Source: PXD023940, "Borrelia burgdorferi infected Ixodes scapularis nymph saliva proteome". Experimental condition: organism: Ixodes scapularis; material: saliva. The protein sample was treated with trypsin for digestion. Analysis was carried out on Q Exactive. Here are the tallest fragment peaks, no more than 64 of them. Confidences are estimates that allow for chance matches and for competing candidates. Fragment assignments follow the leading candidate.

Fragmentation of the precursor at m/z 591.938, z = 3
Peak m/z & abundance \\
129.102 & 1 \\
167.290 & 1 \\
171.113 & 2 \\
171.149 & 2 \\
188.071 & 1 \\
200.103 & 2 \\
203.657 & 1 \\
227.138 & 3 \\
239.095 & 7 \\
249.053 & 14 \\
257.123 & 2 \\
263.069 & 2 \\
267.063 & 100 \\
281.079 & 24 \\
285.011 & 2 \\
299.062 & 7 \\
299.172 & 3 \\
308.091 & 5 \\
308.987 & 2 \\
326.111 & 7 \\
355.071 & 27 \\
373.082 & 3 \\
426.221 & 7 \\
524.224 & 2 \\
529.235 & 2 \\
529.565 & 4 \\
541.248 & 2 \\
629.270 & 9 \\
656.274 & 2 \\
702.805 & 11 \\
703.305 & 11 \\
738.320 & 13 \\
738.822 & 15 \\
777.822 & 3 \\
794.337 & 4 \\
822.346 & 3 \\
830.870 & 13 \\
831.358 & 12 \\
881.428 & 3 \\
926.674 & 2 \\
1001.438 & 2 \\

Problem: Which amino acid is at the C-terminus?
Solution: Arginine, R.

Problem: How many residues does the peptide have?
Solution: Residue count: 15.

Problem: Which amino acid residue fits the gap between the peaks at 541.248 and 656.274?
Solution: They sit 115.026 apart, and that matches aspartate (D) (residue mass 115.027).

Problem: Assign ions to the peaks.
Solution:
ion	m/z
y_3	426.22
y_4	541.25
y_5	656.27
y_7	881.43
y_10++	629.27
y_11++	702.81
y_12++	738.32
y_14++	830.87
b_2	171.11
b_3	299.17
y_4-NH3	524.22
y_14-NH3++	822.35
GQA internal	257.12
y_11++ isotope	703.31
y_12++ isotope	738.82

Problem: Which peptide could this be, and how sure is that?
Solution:
1. LGQAFTDC[Carbamidomethyl]PKDDHNR, 99%

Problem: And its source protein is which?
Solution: Secreted protein, putative (8051706, B7P1X2, Ixodes scapularis), residues 97 to 111.